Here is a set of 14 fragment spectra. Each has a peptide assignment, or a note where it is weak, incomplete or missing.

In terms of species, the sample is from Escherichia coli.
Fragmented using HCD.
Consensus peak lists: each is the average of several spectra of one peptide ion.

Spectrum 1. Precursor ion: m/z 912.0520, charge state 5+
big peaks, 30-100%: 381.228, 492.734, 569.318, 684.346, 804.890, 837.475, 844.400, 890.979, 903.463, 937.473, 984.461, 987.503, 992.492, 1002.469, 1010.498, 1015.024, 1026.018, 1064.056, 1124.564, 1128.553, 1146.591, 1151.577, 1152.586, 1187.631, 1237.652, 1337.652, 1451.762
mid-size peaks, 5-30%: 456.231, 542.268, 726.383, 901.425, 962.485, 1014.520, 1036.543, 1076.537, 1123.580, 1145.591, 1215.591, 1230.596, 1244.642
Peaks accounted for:
381.23 → y3
937.47 → y8
1036.54 → y9
1151.58 → y10
1337.65 → y11
1026.02 → y17(2+)
684.35 → y17(3+)
1076.54 → y18(2+)
1215.59 → y20(2+)
1152.59 → y29(3+)
844.40 → b9
901.43 → b10
1002.47 → b11
1230.60 → b13
1014.52 → b20(2+)
1064.06 → b21(2+)
1145.59 → b22(2+)
984.46 → b11-H2O
492.73 → b11-H2O(2+)
542.27 → b12-H2O(2+)
1015.02 → b20(2+) 13C
Peptide matches:
1. SSGHFASGLGTVELTVALHYVYN[Deamidated]TPFDQLIWDVGHQAYPHK, 0.90
Modifications: deamidation on N23
Formula: C211H303N53O61
Explained intensity: 51%

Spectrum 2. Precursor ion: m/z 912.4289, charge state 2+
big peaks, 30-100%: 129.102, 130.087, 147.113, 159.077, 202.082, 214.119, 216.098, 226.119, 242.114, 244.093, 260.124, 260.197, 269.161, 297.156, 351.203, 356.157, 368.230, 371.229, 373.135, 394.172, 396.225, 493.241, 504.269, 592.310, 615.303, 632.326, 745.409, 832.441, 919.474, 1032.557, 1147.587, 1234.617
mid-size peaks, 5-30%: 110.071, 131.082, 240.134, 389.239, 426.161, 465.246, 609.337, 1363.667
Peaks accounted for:
147.11 → y1
260.20 → y2
389.24 → y3
504.27 → y4
632.33 → y5
745.41 → y6
832.44 → y7
919.47 → y8
1032.56 → y9
1147.59 → y10
1234.62 → y11
1363.67 → y12
159.08 → b2
260.12 → b3
129.10 → y1-H2O
130.09 → y1-NH3
371.23 → y3-H2O
615.30 → y5-NH3
242.11 → b3-H2O
356.16 → b4-H2O
131.08 → a2
202.08 → int NS
216.10 → int TN
244.09 → int QD
373.14 → int QDE
Peptide matches:
1. TGTNSESDLSSIQDEIK, 0.99
Modifications: none
Formula: C73H122N20O34
Explained intensity: 65%

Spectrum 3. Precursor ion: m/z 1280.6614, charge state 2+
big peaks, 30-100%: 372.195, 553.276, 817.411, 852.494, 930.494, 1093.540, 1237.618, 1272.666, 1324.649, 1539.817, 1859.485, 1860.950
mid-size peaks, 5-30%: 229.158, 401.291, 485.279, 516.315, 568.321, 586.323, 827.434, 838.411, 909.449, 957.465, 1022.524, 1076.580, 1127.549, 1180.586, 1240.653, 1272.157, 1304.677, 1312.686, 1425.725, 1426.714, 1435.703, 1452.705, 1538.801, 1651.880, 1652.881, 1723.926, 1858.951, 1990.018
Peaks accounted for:
553.28 → y4
1127.55 → y9
1240.65 → y10
1425.73 → y12
1538.80 → y13
1651.88 → y14
930.49 → y16(2+)
838.41 → b7
909.45 → b8
1022.52 → b9
1990.02 → b18-H2O
1272.16 → p-NH3(2+)
1272.67 → p-NH3(2+) 13C
1426.71 → y12 13C
1539.82 → y13 13C
1652.88 → y14 13C
Peptide matches:
1. TQQTLEHALLNAIAQFIDSYQR, 0.90
Modifications: none
Formula: C113H178N32O36
Explained intensity: 37%

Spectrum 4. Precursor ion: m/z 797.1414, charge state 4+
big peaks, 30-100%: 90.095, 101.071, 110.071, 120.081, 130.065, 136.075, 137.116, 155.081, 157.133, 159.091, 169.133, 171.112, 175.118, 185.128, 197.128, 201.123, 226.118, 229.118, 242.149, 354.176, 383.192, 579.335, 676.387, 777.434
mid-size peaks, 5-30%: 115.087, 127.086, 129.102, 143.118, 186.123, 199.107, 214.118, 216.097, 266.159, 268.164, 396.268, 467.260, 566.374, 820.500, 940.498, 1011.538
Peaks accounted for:
175.12 → y1
579.34 → y5
676.39 → y6
777.43 → y7
940.50 → y8
1011.54 → y9
199.11 → b2
171.11 → a2
268.16 → a3
169.13 → int PV-CO
197.13 → int PV
201.12 → int VT
101.07 → imm(Q)
110.07 → imm(H)
120.08 → imm(F)
136.08 → imm(Y)
159.09 → imm(W)
Peptide matches:
1. TPPVTLEAARDNDFAFDWQAYTPPVAHR, 0.90
Modifications: none
Formula: C145H209N39O43
Explained intensity: 51%

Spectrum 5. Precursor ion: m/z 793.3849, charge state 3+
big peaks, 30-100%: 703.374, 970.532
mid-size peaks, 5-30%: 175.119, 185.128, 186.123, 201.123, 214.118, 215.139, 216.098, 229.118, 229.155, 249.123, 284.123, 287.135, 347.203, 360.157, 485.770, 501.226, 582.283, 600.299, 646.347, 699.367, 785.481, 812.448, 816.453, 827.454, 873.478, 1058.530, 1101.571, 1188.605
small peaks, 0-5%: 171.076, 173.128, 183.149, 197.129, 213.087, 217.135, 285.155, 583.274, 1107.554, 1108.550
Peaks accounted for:
175.12 → y1
347.20 → y3
646.35 → y6
703.37 → y7
816.45 → y8
873.48 → y9
970.53 → y10
485.77 → y10(2+)
1101.57 → y11
1188.61 → y12
583.27 → b6-H2O
285.16 → int GIGG
360.16 → int LMD
Peptide matches:
1. TN[Deamidated]AVDVVLMDMSMPGIGGLEATR, 0.90
Modifications: deamidation on N2
Formula: C99H168N26O35S3
Explained intensity: 57%

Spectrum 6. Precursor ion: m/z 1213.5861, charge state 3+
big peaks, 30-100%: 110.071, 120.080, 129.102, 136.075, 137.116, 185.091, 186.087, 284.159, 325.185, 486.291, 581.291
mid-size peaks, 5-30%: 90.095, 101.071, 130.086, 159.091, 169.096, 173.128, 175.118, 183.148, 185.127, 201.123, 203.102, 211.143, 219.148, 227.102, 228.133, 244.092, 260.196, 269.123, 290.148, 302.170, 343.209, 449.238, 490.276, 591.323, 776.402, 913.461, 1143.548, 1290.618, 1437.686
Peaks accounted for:
175.12 → y1
343.21 → y3
490.28 → y4
591.32 → y5
776.40 → y7
913.46 → y8
1143.55 → y10
1290.62 → y11
1437.69 → y12
203.10 → b2
302.17 → b3
449.24 → b4
185.09 → b2-H2O
284.16 → b3-H2O
169.10 → int PA
173.13 → int TV-CO
186.09 → int NA
201.12 → int TV
228.13 → int LN
110.07 → imm(H)
120.08 → imm(F)
136.08 → imm(Y)
Peptide matches:
1. TTVFVKDLNDFATVN[Deamidated]ATYEAFFTEHNATFPAR, 0.45
2. TTVFVKDLN[Deamidated]DFATVNATYEAFFTEHNATFPAR, 0.45
The site of the modification is ambiguous.

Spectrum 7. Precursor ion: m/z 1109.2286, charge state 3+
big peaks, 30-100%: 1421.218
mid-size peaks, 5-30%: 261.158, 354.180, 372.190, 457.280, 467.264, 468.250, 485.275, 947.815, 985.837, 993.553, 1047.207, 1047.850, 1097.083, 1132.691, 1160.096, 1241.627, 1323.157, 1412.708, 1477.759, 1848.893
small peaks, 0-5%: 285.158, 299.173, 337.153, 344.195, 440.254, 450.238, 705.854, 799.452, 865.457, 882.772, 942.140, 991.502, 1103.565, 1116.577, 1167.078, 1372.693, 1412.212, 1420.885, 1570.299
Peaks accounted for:
865.46 → y7
993.55 → y8
991.50 → y17(2+)
1116.58 → y19(2+)
1160.10 → y20(2+)
1241.63 → y21(2+)
1323.16 → y22(2+)
1372.69 → y23(2+)
1421.22 → y24(2+)
1477.76 → y25(2+)
1570.30 → y27(2+)
1047.21 → y27(3+)
372.19 → b4
485.28 → b5
1167.08 → b21(2+)
1412.21 → y24-H2O(2+)
1412.71 → y24-NH3(2+)
354.18 → b4-H2O
467.26 → b5-H2O
468.25 → b5-NH3
344.20 → a4
457.28 → a5
1103.57 → p-NH3(3+)
285.16 → int VGQ
299.17 → int GQI
Peptide matches:
1. SVGQIPVYYSHLNTGRPYNADKPNKYTSR, 0.90
Modifications: none
Formula: C148H225N43O45
Explained intensity: 74%

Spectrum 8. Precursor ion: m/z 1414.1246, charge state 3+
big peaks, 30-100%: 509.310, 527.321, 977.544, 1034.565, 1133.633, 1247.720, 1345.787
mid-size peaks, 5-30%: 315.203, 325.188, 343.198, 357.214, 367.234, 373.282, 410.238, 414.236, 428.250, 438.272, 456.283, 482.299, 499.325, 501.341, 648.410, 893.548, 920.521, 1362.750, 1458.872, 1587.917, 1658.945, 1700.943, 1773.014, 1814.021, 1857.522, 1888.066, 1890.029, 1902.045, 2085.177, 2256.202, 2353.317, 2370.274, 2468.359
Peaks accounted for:
373.28 → y3
501.34 → y4
648.41 → y5
920.52 → y8
977.54 → y9
1034.57 → y10
1133.63 → y11
1345.79 → y13
1458.87 → y14
1587.92 → y15
1658.95 → y16
1902.05 → y18
2353.32 → y23
1857.52 → y37(2+)
343.20 → b4
456.28 → b5
527.32 → b6
893.55 → b10
1888.07 → b20
325.19 → b4-H2O
438.27 → b5-H2O
509.31 → b6-H2O
315.20 → a4
499.33 → a6
357.21 → int LGVS
367.23 → int PLGV
Peptide matches:
1. TAAVLAPLGVSVTGIHSVVDPVAAIENAEIVIVGGGNTFQLLK, 0.90
Modifications: none
Formula: C192H319N49O58
Explained intensity: 77%

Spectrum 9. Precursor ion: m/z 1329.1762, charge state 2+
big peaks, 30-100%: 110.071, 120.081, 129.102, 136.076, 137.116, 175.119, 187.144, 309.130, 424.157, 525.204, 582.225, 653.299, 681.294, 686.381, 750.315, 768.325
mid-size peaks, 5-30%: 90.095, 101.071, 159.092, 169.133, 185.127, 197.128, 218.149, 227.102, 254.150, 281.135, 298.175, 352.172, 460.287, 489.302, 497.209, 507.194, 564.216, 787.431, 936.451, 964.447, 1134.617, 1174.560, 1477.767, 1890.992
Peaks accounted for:
218.15 → y2
489.30 → y5
129.10 → y1-H2O
197.13 → b2-H2O
298.18 → b3-H2O
1174.56 → b12-NH3
187.14 → a2
110.07 → imm(H)
Peptide matches:
1. TLTISDN[Deamidated]GVGMTRDEVIDHLGTIAK, 0.60

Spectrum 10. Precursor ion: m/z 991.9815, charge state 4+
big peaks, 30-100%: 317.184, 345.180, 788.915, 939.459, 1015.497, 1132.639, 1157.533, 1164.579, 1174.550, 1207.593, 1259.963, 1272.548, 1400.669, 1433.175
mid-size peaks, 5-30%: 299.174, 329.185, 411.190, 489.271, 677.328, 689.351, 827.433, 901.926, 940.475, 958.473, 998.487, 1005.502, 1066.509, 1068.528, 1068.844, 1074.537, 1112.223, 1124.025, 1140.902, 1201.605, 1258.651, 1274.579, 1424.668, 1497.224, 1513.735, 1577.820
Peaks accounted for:
489.27 → y4
689.35 → y6
939.46 → y8
1157.53 → y10
1272.55 → y11
1513.74 → y13
901.93 → y16(2+)
958.47 → y17(2+)
1066.51 → y19(2+)
1124.03 → y20(2+)
1174.55 → y21(2+)
1433.18 → y26(2+)
1497.22 → y27(2+)
998.49 → y27(3+)
1140.90 → y31(3+)
1164.58 → y32(3+)
1207.59 → y33(3+)
345.18 → b4
1424.67 → y26-NH3(2+)
317.18 → a4
329.19 → int SIQ
940.48 → y8 13C
Peptide matches:
1. STGVEASIQVKPSYGLTDSEIASMIKDSMSYAEQDVK, 0.90
Modifications: none
Formula: C169H274N42O63S2
Explained intensity: 57%

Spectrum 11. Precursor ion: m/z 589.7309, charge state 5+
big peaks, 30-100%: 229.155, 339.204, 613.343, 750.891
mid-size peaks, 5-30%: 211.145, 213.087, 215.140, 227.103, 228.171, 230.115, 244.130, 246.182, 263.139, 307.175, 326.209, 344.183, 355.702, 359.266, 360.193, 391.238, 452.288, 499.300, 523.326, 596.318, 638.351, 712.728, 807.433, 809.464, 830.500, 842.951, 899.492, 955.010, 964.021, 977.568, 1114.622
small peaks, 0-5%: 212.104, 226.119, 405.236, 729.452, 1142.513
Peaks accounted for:
246.18 → y2
359.27 → y3
729.45 → y7
830.50 → y8
977.57 → y9
1114.62 → y10
750.89 → y14(2+)
807.43 → y15(2+)
842.95 → y16(2+)
899.49 → y17(2+)
712.73 → y20(3+)
499.30 → b5
613.34 → b6
307.18 → b6(2+)
355.70 → b7(2+)
809.46 → b8
405.24 → b8(2+)
228.17 → y2-H2O
229.16 → y2-NH3
955.01 → y18-NH3(2+)
596.32 → b6-NH3
211.15 → int PL
212.10 → int NP
339.20 → int PLQ
452.29 → int PLQL
523.33 → int PLQLA
Peptide matches:
1. TRLGANPVPLQLAIGAEEHFTGVVDLVK, 0.99
Modifications: none
Formula: C133H218N36O39
Explained intensity: 77%

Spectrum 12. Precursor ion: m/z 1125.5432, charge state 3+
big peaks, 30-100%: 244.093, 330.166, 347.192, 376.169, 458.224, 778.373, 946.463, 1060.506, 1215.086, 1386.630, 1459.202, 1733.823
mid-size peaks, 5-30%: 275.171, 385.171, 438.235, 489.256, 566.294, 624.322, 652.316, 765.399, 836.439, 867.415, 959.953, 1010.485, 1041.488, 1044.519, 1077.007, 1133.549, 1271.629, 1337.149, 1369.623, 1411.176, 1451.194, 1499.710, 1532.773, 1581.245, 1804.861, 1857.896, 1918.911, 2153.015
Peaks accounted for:
275.17 → y2
438.24 → y3
566.29 → y4
778.37 → y6
1060.51 → y9
1386.63 → y12
1499.71 → y13
1733.82 → y15
867.42 → y15(2+)
1804.86 → y16
1918.91 → y17
959.95 → y17(2+)
1041.49 → y18(2+)
2153.02 → y19
1077.01 → y19(2+)
1133.55 → y20(2+)
1271.63 → y22(2+)
1337.15 → y23(2+)
1459.20 → y25(2+)
330.17 → b3
458.22 → b4
946.46 → b8
1215.09 → b21(2+)
1857.90 → b16-H2O
244.09 → int DQ
376.17 → int PFM
489.26 → int PFML
652.32 → int PFMLY
765.40 → int PFMLYL
Peptide matches:
1. TLDQPFMLYLAYNAPHLPNDNPAPDQYQK, 0.99
Modifications: none
Formula: C154H224N38O46S
Explained intensity: 83%

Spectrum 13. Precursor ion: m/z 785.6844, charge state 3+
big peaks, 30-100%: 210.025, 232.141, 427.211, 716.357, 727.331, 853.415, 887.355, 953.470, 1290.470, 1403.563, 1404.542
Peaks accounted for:
232.14 → y2
727.33 → y6
887.36 → y7
1290.47 → y10
1403.56 → y11
716.36 → b6
853.42 → b7
427.21 → b7(2+)
Peptide matches:
1. TRESIEHVLC[Carbamidomethyl]NEC[Carbamidomethyl]PTC[Carbamidomethyl]HGR, 0.90
Modifications: carbamidomethylation on C10, carbamidomethylation on C13 and carbamidomethylation on C16
Formula: C93H151N33O33S3
Explained intensity: 77%

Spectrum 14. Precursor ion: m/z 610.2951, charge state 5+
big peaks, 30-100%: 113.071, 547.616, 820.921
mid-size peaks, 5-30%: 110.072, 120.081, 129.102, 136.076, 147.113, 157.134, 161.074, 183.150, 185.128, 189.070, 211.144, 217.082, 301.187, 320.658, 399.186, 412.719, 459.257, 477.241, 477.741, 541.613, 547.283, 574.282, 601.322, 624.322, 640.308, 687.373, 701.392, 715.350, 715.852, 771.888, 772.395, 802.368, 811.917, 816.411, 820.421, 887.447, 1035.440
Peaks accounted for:
147.11 → y1
624.32 → y11(2+)
802.37 → y20(3+)
217.08 → b2
129.10 → y1-H2O
887.45 → y8-NH3
399.19 → b4-H2O
110.07 → imm(H)
120.08 → imm(F)
Peptide matches:
1. TDLSLLNDLQQHC[Carbamidomethyl]DFPM[Oxidation]VNHAVHQAK, 0.60